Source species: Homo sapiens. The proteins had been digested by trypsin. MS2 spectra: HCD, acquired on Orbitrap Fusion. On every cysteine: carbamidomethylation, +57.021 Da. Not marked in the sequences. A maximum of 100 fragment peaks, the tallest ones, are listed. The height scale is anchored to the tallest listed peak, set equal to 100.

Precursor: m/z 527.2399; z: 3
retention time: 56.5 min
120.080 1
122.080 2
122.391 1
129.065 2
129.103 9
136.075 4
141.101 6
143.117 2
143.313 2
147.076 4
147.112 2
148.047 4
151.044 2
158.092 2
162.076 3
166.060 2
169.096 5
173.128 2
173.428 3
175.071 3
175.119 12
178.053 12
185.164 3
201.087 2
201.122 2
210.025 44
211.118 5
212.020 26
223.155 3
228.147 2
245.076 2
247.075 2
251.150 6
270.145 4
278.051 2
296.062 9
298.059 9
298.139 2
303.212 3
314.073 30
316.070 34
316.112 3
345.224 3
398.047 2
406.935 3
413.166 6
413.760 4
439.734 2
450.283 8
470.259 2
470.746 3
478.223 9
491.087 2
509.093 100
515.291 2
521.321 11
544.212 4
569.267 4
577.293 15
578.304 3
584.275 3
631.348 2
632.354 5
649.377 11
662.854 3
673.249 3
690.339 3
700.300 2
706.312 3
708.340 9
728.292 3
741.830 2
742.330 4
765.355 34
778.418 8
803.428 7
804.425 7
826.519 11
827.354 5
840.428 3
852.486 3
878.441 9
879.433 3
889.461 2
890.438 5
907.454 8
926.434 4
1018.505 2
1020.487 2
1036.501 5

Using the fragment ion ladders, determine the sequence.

From precursor m/z 527.2399 and charge 3+, the neutral mass comes to 1578.698 Da.

The y series goes from the C-terminus, and its starting value is water plus a proton (19.018):
y1 175.119: +156.101 = R
y2 303.212: +128.093 = K
y3 450.283: +147.071 = F
y4 521.321: +71.038 = A
y5 649.377: +128.056 = Q
y6 778.418: +129.041 = E
y7 907.454: +129.036 = E
y8 1036.501: +129.047 = E
Between the last y ion and the whole peptide (MH+): 543.20 = a stretch of undetermined residues

Reading from the N-terminal end, the b series starts at a proton (1.007):
b2 169.096: +168.089 = a gap, perhaps A + P
b3 298.139: +129.043 = E
b4 413.166: +115.027 = D
b5 544.212: +131.046 = M
b6 673.249: +129.037 = E

That gives [168.089 Da]EDMEEEQAFKR; these steps do not settle the rest.

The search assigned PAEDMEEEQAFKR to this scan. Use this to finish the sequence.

- PA: calculated 168.090, observed 168.089
The peptide's calculated mass is 1578.698 Da.

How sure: near certain, 99%
Explained peaks:
- immonium F, 120.080
- a2, 141.101
- y1-NH3, 158.092
- b2, 169.096
- y1, 175.119
- a3, 270.145
- b3, 298.139
- y2, 303.212
- b4, 413.166
- y3, 450.283
- y4, 521.321
- b5, 544.212
- y9++, 584.275
- y5-NH3, 632.354
- y5, 649.377
- b6, 673.249
- y11++, 706.312
- y12++, 741.830
- y6, 778.418
- y7-H2O, 889.461
- y7-NH3, 890.438
- y7, 907.454
- y8-H2O, 1018.505
- y8, 1036.501